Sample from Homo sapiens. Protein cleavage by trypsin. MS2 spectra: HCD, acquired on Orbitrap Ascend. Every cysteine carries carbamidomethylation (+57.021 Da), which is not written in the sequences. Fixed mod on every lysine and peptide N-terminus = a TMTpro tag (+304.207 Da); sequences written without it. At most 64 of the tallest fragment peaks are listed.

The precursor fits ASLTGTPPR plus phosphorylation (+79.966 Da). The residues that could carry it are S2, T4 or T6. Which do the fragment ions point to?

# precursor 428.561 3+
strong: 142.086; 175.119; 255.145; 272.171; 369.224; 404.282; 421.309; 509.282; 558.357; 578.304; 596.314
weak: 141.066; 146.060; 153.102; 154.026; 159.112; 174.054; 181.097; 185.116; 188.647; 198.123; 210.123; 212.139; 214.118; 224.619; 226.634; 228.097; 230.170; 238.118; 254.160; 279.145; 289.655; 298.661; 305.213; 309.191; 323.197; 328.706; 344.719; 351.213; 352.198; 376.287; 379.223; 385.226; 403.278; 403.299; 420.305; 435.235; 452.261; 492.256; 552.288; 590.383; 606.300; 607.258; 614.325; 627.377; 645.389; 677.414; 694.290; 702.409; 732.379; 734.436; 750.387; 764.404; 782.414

The modification sits at T6, so the peptide is ASLTGT(ph)PPR. Modification at T6 explains y5 at 607.258, b4 at 677.414 and b5 at 734.436; modification at T4 does not. Localization to T6 is in line with y5 at 607.258, b4 at 677.414 and b5 at 734.436; localization to S2 is not.

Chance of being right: 0.99
Marked peaks:
- 175.119: y1
- 185.116: y3^2+
- 226.634: y4-98^2+
- 254.160: y2-18
- 255.145: y2-17
- 272.171: y2
- 305.213: intact tag
- 351.213: y3-18
- 352.198: y3-17
- 369.224: y3
- 452.261: y4-98
- 509.282: y5-98
- 558.357: b3-18
- 607.258: y5
- 677.414: b4
- 734.436: b5